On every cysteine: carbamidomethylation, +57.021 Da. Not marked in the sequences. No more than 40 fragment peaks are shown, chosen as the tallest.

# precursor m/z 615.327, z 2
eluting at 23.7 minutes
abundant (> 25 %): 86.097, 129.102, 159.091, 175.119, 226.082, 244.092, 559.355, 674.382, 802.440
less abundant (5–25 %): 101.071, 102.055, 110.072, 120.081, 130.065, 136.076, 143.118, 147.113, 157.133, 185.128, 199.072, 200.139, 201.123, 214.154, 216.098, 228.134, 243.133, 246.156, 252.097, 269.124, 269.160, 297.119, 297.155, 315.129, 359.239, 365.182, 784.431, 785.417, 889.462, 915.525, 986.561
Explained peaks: y1 at 175.119 | y2 at 246.156 | y3 at 359.239 | y5 at 559.355 | y6 at 674.382 | y7 at 802.440 | y8 at 915.525 | y9 at 986.561 | b2 at 244.092 | b3 at 315.129 | y7-H2O at 784.431 | y7-NH3 at 785.417 | b2-H2O at 226.082 | b3-H2O at 297.119 | a1 at 102.055 | a2 at 216.098 | internal AL-CO at 157.133 | internal AL at 185.128 | internal SI at 201.123 | imm. L/I at 86.097 | imm. Q at 101.071
Peptide matches: {"ENALQDSILAR": 0.99}
Explained intensity: 66%
Cleavages seen: 8 of 10
Measured neutral mass: 1228.639 Da
Order taken from the database: E1-N2, S7-I8

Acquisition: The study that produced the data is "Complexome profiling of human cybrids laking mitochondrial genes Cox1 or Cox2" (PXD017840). The sample analysed here came from Homo sapiens. Conditions of this sample: run type: fraction series; strain: 143B osteosarcoma-derived cybrid; genotype: lacking mitochondrial MT-CO2 (Cox2); extract: blue-native gel slice, in-gel tryptic digest; fraction: 36. Digestion protease: trypsin. The instrument in this experiment was Q Exactive; ions were fragmented by HCD.